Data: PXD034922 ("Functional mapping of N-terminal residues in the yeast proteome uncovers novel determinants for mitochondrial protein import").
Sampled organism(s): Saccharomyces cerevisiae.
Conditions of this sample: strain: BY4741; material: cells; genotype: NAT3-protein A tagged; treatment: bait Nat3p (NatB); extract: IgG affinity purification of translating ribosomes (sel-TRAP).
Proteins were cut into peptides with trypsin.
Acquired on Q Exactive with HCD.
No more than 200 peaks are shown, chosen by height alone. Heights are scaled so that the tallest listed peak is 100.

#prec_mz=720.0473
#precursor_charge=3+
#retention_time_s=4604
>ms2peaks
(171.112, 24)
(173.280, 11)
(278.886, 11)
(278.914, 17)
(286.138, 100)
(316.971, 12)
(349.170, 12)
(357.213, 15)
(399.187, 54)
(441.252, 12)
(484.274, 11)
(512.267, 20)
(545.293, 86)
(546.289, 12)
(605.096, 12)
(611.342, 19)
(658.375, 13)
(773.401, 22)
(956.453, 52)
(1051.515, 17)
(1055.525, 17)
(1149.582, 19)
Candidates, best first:
* GLDIPSVDIVVNYDIPVDSK (confidence 90%)
Modifications: none; Chemical formula: C97H156N22O33; Matched intensity: 65%; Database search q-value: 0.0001
Peak annotations: 171.112: b2 | 286.138: b3 | 349.170: y3 | 399.187: PSVD internal | 512.267: PSVDI internal | 545.293: y5 | 611.342: PSVDIV internal | 658.375: y6 | 773.401: y7 | 1149.582: y10